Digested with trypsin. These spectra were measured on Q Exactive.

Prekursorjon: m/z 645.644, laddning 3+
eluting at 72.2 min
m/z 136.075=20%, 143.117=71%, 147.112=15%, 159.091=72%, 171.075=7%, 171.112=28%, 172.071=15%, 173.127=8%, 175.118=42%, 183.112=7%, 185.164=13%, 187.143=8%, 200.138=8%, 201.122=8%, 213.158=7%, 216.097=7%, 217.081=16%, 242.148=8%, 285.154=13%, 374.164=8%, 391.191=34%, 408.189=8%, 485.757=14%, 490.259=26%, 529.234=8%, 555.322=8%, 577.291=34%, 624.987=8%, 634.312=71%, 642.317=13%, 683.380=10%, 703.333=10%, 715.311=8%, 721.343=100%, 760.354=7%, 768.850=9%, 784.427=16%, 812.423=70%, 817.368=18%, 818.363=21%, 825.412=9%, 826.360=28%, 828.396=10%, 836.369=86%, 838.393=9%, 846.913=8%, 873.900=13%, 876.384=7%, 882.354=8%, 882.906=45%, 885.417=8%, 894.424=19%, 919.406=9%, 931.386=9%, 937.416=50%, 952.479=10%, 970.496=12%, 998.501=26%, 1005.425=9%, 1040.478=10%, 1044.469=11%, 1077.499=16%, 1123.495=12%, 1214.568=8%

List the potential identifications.
#1 GLIDRQEWTDSGSVSER	0.99

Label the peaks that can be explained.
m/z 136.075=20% [unknown], 143.117=71% [a2], 147.112=15% [unknown], 159.091=72% [Imm-W], 171.075=7% [unknown], 171.112=28% [b2], 172.071=15% [unknown], 173.127=8% [unknown], 175.118=42% [y1], 183.112=7% [unknown], 185.164=13% [unknown], 187.143=8% [unknown], 200.138=8% [unknown], 201.122=8% [unknown], 213.158=7% [unknown], 216.097=7% [unknown], 217.081=16% [int TD], 242.148=8% [unknown], 285.154=13% [unknown], 374.164=8% [y3-NH3], 391.191=34% [y3], 408.189=8% [unknown], 485.757=14% [unknown], 490.259=26% [y4], 529.234=8% [int DRQE], 555.322=8% [b5], 577.291=34% [y5], 624.987=8% [unknown], 634.312=71% [y6], 642.317=13% [unknown], 683.380=10% [b6], 703.333=10% [y7-H2O], 715.311=8% [unknown], 721.343=100% [y7], 760.354=7% [unknown], 768.850=9% [y13++], 784.427=16% [a7], 812.423=70% [b7], 817.368=18% [unknown], 818.363=21% [y8-H2O], 825.412=9% [unknown], 826.360=28% [y14++], 828.396=10% [unknown], 836.369=86% [y8], 838.393=9% [unknown], 846.913=8% [unknown], 873.900=13% [y15-H2O++], 876.384=7% [unknown], 882.354=8% [unknown], 882.906=45% [y15++], 885.417=8% [unknown], 894.424=19% [unknown], 919.406=9% [y9-H2O], 931.386=9% [unknown], 937.416=50% [y9], 952.479=10% [unknown], 970.496=12% [unknown], 998.501=26% [b8], 1005.425=9% [unknown], 1040.478=10% [unknown], 1044.469=11% [unknown], 1077.499=16% [unknown], 1123.495=12% [y10], 1214.568=8% [b10]

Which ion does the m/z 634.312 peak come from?
The m/z 634.312 peak is y6, meaning the last 6 residues (GSVSER), charge 1+.